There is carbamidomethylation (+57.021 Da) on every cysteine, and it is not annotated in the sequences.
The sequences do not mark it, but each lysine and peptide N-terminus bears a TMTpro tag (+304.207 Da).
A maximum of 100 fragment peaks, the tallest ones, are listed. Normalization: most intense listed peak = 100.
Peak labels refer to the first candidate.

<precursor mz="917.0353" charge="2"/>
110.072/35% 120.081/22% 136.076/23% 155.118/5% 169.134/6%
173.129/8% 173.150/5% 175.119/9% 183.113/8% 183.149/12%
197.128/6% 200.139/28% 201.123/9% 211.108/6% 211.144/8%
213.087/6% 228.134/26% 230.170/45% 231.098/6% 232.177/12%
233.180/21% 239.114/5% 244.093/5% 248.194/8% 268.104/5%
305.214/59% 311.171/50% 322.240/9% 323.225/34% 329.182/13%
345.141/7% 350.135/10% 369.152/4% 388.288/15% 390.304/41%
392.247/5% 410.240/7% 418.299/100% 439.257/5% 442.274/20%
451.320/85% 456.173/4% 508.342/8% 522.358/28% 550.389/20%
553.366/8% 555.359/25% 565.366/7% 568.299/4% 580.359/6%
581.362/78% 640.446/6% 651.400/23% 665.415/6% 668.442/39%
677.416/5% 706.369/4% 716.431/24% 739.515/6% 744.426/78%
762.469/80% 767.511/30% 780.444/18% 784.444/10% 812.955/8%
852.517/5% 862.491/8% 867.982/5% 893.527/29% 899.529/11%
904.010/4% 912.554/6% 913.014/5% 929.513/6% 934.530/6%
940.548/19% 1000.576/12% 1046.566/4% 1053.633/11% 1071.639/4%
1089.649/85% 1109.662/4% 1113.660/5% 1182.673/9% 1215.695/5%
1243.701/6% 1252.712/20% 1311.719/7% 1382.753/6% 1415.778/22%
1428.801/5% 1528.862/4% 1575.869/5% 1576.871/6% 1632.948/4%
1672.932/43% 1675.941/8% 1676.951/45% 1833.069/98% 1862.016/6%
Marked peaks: 451.320 -> y(1) | 522.358 -> y(2) | 651.400 -> y(3) | 780.444 -> y(4) | 893.527 -> y(5) | 1089.649 -> y(7) | 1252.712 -> y(8) | 1415.778 -> y(9) | 418.299 -> b(1) | 581.362 -> b(2) | 744.426 -> b(3) | 940.548 -> b(5) | 1053.633 -> b(6) | 1182.673 -> b(7) | 1311.719 -> b(8) | 1382.753 -> b(9) | 1071.639 -> y(7)-H2O | 390.304 -> a(1) | 553.366 -> a(2) | 716.431 -> a(3) | 912.554 -> a(5) | 1833.069 -> p | 439.257 -> internal PVLE | 568.299 -> internal PVLEE | 136.076 -> imm(Y) | 305.214 -> whole tag
Best candidate: IYYPVLEEAK
Assignment confidence: 0.99
PTMs: only the fixed ones
Precursor mass error: -1.1 ppm
Bond coverage: 8 of 9
Neutral mass: 1832.056 Da
Residues the ladder does not order: P4-V5

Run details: The sample under study is from Python bivittatus. Sample conditions: material: heart ventricle tissue; mixed: pooled feeding timepoints (TMT multiplex). Digestion enzyme: trypsin. The data come from Q Exactive HF-X. Fragments with a clear isotope pattern were recalculated as singly charged ions.